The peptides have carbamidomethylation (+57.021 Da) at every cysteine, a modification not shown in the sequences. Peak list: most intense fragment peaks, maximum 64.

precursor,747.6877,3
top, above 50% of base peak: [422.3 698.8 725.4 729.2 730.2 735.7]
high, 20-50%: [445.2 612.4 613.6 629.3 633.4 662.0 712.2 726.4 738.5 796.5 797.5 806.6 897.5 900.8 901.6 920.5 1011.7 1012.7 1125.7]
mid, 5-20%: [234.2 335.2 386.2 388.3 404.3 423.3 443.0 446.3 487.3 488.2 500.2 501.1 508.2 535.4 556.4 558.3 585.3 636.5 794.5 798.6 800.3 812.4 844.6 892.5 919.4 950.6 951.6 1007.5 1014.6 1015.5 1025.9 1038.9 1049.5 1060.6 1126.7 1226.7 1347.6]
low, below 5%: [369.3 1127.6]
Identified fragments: b7-NH3 = 725.4, y4 = 422.3, b7-NH3 M+1 = 726.4, y12-H2O^2+ = 662.0, y7 = 796.5, b6 = 629.3, y15^2+ = 806.6, y8 = 897.5, y9 = 1011.7, b6-NH3 = 612.4, y10 = 1125.7, y9 M+1 = 1012.7, b11^2+ = 558.3, y6 = 636.5, y4 M+1 = 423.3, y5 = 535.4, y3 = 335.2, b5 = 500.2, b4 = 386.2, b10^2+ = 508.2, b10 = 1014.6, b16-H2O^2+ = 844.6, b10 M+1 = 1015.5, b8-NH3 = 812.4, y11 = 1226.7, y10 M+1 = 1126.7, y2 = 234.2, y4-H2O = 404.3, b4-NH3 = 369.3
Proposed peptide: ISNANEISANTNNTCTISTSK via the M+1 peak
Chance of being right: 0.99
Theoretical neutral mass: 2239.0387 Da
Share of listed intensity explained: 45%
Protein: SWI/SNF global transcription activator complex subunit SWP82 (SWP82, P43554)
Stretches of unproven order: I1-A4, I7-N10, S20-K21

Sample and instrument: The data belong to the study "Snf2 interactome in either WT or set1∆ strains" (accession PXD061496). Organism(s): Saccharomyces cerevisiae. Sample details: material: Snf2-GFP affinity purification; extract: GFP nanobody pull-down, in-gel trypsin digest. Proteins were proteolysed with trypsin. Which instrument? Orbitrap Fusion. Low-resolution MS/MS; allow 0.5 m/z on fragment masses.